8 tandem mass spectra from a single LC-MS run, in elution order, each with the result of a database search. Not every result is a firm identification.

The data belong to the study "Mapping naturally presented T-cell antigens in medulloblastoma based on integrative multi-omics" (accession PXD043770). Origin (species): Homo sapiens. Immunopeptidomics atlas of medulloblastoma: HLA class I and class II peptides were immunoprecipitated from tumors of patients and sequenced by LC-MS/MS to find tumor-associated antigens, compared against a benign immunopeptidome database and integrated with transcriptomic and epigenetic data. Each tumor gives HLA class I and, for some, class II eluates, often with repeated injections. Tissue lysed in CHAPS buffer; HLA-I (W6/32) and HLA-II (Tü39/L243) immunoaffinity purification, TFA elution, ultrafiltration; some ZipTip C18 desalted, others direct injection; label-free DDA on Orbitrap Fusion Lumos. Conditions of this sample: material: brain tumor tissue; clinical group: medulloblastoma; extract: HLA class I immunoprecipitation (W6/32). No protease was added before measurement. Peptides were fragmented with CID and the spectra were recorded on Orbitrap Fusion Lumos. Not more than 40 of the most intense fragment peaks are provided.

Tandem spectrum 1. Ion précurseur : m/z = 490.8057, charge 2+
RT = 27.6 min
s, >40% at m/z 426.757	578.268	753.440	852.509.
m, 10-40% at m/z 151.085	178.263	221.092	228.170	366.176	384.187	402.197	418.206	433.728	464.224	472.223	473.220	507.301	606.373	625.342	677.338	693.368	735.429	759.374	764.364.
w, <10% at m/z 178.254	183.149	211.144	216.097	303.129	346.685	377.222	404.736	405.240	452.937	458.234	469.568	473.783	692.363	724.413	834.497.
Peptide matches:
- KVFVGRFK	99%
Ions assigned: 753.440 (y6), 426.757 (y7^2), 852.509 (y7), 606.373 (y5), 507.301 (y4), 228.170 (b2), 377.222 (y6^2), 834.497 (b7), 211.144 (b2-NH3)

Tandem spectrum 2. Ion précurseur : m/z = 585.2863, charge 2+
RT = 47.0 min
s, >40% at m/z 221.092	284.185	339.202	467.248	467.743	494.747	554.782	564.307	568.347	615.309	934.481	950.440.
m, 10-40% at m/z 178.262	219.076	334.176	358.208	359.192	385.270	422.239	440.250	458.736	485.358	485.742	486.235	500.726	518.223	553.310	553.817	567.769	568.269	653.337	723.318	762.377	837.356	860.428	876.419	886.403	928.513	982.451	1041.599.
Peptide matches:
- M(+15.99)SLRLNEQY	80%
- other	20%
Ions assigned: 494.747 (b8^2), 486.235 (b8-NH3^2), 860.428 (b7), 485.742 (b8-H2O^2)

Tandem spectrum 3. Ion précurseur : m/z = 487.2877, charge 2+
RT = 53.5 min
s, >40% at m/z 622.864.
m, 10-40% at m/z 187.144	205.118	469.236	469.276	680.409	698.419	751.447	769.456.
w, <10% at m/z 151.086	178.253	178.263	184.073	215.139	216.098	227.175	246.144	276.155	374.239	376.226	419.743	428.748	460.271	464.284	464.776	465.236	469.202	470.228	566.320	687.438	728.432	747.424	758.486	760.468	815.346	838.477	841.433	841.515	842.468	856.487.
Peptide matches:
- NTASILKNI	90%
Ions assigned: 469.236 (b5-H2O), 687.438 (y6), 728.432 (b7), 842.468 (b8), 374.239 (y3), 246.144 (y2), 216.098 (b2), 841.515 (y8-H2O), 470.228 (b5-NH3)

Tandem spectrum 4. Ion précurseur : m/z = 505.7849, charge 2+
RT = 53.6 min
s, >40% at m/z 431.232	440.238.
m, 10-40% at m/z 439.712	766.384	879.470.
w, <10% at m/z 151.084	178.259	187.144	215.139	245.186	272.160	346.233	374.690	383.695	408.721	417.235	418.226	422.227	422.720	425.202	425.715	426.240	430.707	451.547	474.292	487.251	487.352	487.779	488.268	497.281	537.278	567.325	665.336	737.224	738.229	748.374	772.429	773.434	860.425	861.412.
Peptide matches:
- HTANIQTLI	98%
Ions assigned: 431.232 (b8-H2O^2), 440.238 (b8^2), 766.384 (b7), 879.470 (b8), 665.336 (b6), 383.695 (b7^2), 748.374 (b7-H2O), 374.690 (b7-H2O^2), 537.278 (b5), 346.233 (y3), 474.292 (y4), 245.186 (y2), 215.139 (int TL), 187.144 (int TL-CO)

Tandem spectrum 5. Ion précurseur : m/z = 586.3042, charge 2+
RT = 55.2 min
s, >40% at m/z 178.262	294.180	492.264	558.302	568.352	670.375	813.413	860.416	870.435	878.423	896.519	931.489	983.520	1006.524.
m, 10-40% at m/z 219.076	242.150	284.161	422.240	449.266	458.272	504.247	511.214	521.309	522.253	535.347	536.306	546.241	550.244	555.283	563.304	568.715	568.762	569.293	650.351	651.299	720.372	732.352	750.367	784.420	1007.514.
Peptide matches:
- TSLGYEVQKF	99%
Ions assigned: 878.423 (b8), 870.435 (y7), 1006.524 (b9), 983.520 (y8), 294.180 (y2), 860.416 (b8-H2O), 492.264 (y8^2), 813.413 (y6), 732.352 (b7-H2O), 750.367 (b7), 650.351 (y5), 504.247 (b5-H2O), 522.253 (b5), 651.299 (b6), 284.161 (b3-H2O), 521.309 (y4), 422.240 (y3)

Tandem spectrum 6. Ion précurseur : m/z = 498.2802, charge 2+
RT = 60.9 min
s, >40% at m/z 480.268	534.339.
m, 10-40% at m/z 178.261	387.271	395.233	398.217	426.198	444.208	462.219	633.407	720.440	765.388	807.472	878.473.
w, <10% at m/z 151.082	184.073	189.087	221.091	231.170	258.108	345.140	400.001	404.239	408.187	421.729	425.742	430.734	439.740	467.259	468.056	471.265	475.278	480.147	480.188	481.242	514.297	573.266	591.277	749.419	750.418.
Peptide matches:
- STSSVFRLV	99%
Ions assigned: 534.339 (y4), 807.472 (y7), 444.208 (b5-H2O), 395.233 (y7-H2O^2), 462.219 (b5), 765.388 (b7), 878.473 (b8), 720.440 (y6), 633.407 (y5), 387.271 (y3), 404.239 (y7^2), 439.740 (b8^2), 231.170 (y2), 189.087 (b2), 258.108 (b3-H2O), 345.140 (b4-H2O), 430.734 (b8-H2O^2), 591.277 (b6-H2O)

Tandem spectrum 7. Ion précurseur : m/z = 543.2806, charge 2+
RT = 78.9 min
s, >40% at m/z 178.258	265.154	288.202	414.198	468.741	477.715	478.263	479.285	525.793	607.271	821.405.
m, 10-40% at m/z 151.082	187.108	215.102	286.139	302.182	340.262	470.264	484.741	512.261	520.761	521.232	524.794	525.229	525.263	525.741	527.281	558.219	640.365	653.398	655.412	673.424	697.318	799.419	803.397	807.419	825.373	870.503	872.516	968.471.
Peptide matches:
- EAATAYTIFV	90%
Ions assigned: 607.271 (b6), 479.285 (y4), 821.405 (b8), 265.154 (y2), 968.471 (b9), 803.397 (b8-H2O)

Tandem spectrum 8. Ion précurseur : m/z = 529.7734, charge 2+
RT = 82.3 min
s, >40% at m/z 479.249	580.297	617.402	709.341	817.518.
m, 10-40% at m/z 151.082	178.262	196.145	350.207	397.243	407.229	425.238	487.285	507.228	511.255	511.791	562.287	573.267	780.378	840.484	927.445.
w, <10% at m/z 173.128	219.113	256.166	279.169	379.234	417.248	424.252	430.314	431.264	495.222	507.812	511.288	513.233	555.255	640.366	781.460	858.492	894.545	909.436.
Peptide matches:
- YTTTIEAFI	99%
Ions assigned: 479.249 (y4), 580.297 (b5), 709.341 (b6), 927.445 (b8), 350.207 (y3), 780.378 (b7), 562.287 (b5-H2O), 279.169 (y2), 909.436 (b8-H2O)